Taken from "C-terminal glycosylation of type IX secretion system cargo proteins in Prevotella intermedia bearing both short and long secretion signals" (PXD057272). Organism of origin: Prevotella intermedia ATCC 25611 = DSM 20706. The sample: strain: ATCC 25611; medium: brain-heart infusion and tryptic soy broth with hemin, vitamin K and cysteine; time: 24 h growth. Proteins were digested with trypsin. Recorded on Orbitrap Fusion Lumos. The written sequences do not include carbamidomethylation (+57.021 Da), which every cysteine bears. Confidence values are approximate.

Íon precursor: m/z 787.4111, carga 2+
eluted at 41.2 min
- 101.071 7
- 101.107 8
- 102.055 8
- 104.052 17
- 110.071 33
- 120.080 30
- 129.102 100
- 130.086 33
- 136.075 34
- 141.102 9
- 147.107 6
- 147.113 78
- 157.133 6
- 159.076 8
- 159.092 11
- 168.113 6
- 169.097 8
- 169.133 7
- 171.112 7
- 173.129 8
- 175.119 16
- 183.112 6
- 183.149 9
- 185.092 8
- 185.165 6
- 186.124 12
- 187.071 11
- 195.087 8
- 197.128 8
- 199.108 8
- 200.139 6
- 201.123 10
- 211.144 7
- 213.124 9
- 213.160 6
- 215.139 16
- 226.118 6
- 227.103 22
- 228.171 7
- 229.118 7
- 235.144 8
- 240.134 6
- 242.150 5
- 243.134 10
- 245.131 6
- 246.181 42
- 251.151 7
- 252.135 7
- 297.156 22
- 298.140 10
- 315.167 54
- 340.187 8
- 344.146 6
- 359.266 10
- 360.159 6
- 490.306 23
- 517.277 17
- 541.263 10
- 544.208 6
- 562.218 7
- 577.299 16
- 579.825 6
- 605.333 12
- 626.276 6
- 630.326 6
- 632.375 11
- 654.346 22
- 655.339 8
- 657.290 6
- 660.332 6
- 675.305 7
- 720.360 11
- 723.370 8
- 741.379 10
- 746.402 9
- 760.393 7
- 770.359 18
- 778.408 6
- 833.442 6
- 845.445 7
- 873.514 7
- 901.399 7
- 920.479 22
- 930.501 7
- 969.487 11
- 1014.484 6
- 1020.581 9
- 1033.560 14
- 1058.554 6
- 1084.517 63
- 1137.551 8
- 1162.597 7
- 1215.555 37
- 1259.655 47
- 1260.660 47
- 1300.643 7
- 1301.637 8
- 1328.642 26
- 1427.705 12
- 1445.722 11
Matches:
1) KGEPELSLDDMLVK 99%
Mods: none
Molecular formula: C68H116N16O24S
Calculated mass: 1572.8069 Da
Mass error: +0.5 ppm
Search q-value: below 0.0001
Measured neutral mass: 1572.808 Da
Order taken from the database: none
Labelled peaks:
m/z 147.113: y1
m/z 246.181: y2
m/z 359.266: y3
m/z 490.306: y4
m/z 605.333: y5
m/z 720.360: y6
m/z 833.442: y7
m/z 920.479: y8
m/z 1033.560: y9
m/z 1162.597: y10
m/z 1259.655: y11
m/z 630.326: y11^2+
m/z 1445.722: y13
m/z 723.370: y13^2+
m/z 186.124: b2
m/z 315.167: b3
m/z 541.263: b5
m/z 654.346: b6
m/z 741.379: b7
m/z 969.487: b9
m/z 1084.517: b10
m/z 1215.555: b11
m/z 1328.642: b12
m/z 1427.705: b13
m/z 129.102: y1-H2O
m/z 130.086: y1-NH3
m/z 228.171: y2-H2O
m/z 168.113: b2-H2O
m/z 169.097: b2-NH3
m/z 297.156: b3-H2O
m/z 298.140: b3-NH3
m/z 101.107: a1
m/z 1300.643: a12
m/z 778.408: precursor-H2O^2+
m/z 159.076: internal-GE-CO
m/z 173.129: internal-LS-CO
m/z 183.112: internal-LS-H2O
m/z 185.165: internal-LV-CO
m/z 187.071: internal-GE
m/z 199.108: internal-EP-CO
m/z 201.123: internal-LS
m/z 213.160: internal-LV
m/z 215.139: internal-EL-CO
m/z 227.103: internal-EP
m/z 229.118: internal-LD
m/z 243.134: internal-EL
m/z 245.131: internal-ML
m/z 340.187: internal-PEL
m/z 344.146: internal-LDD
m/z 360.159: internal-DML
m/z 102.055: imm(E)
m/z 104.052: imm(M)
m/z 1260.660: y11 13C
m/z 1301.637: a12 13C